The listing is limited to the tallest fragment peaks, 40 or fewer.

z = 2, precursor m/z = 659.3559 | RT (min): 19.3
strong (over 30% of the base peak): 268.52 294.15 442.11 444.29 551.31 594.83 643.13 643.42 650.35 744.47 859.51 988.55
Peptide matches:
- ESIEDTAKVLGR [firm]
Formula: C55H96N16O21; Precursor mass error: +2.8 ppm; Explained intensity: 79%; Backbone bonds with an ion: 7 of 11; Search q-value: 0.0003; Protein match: Ornithine carbamoyltransferase (argF, A0A4P9CCQ4); Position in protein: 87-98; Species: Eubacterium maltosivorans; Precursor neutral mass: 1316.697 Da; Stretches of unproven order: A7-K8, V9-R12
Fragment annotation:
  444.29 y4
  551.31 y10^2
  594.83 y11^2
  643.42 y6
  650.35 parent-H2O^2
  744.47 y7
  859.51 y8
  988.55 y9

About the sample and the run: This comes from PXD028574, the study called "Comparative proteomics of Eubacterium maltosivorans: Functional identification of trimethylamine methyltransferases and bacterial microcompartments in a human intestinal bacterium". Organism(s): Eubacterium maltosivorans. Proteolysis was carried out with trypsin. Which instrument and fragmentation? Orbitrap Exploris 480 and HCD.